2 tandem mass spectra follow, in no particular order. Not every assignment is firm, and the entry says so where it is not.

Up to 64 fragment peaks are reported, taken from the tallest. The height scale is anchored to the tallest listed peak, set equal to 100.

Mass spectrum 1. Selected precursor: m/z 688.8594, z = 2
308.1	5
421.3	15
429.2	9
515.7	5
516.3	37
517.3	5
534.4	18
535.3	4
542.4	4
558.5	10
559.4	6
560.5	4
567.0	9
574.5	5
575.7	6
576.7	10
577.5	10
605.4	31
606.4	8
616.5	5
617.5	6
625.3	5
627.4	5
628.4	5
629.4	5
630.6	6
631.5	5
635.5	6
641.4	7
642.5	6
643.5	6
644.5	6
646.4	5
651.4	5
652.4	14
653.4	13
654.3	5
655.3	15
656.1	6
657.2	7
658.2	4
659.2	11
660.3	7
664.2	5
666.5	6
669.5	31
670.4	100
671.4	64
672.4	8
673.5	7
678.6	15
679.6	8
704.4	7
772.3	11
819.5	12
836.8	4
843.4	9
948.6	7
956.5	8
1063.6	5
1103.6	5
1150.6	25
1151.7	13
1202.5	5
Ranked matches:
#1 LLSDEDVALM(+15.99)VR [0.99]
Matched intensity: 37%; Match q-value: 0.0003; Order not shown by the fragments: none
Peak assignments:
y3	421.3
y4	534.4
y5	605.4
y6	704.4
y7	819.5
y8	948.6
y9	1063.6
y10	1150.6
b4	429.2
b5	558.5
b7	772.3
b8	843.4
b9	956.5
b10	1103.6
b11	1202.5
y4-H2O	516.3
y10-H2O++	567.0
b6-H2O	655.3
y4 13C	535.3
y5 13C	606.4
b6-H2O 13C	656.1
y10 13C	1151.7

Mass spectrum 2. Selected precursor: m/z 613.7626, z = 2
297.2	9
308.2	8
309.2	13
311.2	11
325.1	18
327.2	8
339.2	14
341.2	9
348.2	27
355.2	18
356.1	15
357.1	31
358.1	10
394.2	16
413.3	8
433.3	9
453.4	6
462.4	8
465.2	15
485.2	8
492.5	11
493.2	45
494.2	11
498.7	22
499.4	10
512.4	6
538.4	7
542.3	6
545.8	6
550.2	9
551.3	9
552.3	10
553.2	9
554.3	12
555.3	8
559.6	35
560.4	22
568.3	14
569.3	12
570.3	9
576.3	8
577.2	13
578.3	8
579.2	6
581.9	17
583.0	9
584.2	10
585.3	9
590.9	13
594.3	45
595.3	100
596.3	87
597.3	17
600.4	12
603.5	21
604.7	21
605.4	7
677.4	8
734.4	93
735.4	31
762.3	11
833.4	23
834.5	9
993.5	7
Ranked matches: unknown

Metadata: Sample source (organism): Homo sapiens. The peptides come from proteins digested with trypsin. Peptides were fragmented with CID. Fragment m/z values are accurate only to about 0.5.